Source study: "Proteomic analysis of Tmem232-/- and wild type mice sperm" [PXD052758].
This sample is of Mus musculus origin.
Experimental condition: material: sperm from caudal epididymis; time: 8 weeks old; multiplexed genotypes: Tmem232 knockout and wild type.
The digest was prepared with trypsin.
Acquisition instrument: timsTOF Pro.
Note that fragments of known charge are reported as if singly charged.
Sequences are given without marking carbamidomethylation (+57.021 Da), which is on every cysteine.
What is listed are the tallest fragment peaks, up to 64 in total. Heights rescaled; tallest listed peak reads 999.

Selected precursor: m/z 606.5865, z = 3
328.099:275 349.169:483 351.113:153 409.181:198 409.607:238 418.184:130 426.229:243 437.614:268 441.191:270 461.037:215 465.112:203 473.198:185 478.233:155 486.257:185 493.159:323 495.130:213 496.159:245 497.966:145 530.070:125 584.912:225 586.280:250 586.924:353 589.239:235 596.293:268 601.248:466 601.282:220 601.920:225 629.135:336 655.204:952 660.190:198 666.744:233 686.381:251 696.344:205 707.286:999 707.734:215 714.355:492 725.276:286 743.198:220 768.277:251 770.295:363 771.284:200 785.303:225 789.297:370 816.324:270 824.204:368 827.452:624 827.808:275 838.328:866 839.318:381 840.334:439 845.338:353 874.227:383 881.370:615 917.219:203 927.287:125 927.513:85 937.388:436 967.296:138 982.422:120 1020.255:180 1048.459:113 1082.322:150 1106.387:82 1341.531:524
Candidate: unassigned
Precursor neutral mass: 1816.738 Da